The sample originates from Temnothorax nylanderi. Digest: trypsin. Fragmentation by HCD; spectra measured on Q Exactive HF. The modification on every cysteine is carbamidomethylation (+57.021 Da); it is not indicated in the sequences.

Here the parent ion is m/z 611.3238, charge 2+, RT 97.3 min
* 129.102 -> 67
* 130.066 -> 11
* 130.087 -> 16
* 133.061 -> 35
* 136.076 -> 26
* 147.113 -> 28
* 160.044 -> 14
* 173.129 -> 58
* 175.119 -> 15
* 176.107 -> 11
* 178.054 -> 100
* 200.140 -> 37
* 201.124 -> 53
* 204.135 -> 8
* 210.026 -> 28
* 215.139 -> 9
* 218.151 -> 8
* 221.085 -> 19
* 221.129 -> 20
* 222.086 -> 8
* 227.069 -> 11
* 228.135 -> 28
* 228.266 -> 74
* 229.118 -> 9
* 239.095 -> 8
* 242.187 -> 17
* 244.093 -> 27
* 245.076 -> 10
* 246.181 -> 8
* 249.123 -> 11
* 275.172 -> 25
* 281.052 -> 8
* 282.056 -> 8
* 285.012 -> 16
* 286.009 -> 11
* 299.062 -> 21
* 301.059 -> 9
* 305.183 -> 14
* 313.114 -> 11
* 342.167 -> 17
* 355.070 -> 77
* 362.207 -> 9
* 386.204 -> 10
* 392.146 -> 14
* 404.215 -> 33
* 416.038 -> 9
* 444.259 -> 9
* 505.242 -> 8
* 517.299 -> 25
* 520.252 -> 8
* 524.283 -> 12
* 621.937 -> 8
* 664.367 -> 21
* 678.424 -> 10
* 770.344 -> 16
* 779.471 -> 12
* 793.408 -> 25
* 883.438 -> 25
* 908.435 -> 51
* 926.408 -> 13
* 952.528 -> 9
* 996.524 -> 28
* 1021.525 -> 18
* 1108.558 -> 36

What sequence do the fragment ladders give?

With a charge of 2+, the precursor at m/z 611.3238 amounts to 1220.633 Da as a neutral molecule.

Starting from water plus a proton (19.018), the y series reads from the C-terminus:
y1 147.113: +128.095 = K
y2 218.151: +71.038 = A
y3 275.172: +57.021 = G
y4 404.215: +129.043 = E
y5 517.299: +113.084 = L/I
y6 664.367: +147.068 = F
y7 793.408: +129.041 = E
y8 908.435: +115.027 = D
y9 1021.525: +113.090 = L/I
y10 1108.558: +87.033 = S
Last y ion to whole peptide (MH+): 113.08 = L/I

With a calculated mass of 1220.629 Da, LSLDEFIEGAK is the matched peptide. The ladders do not distinguish L from I.

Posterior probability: 99%
Ions assigned: 129.102 is y1-H2O, 173.129 is a2, 201.124 is b2, 908.435 is y8, 200.140 is y2-H2O, 1108.558 is y10, 404.215 is y4, 147.113 is y1, 793.408 is y7, 275.172 is y3, 517.299 is y5, 664.367 is y6, 1021.525 is y9, 130.087 is y1-NH3, 392.146 is DEF internal, 386.204 is y4-H2O, 218.151 is y2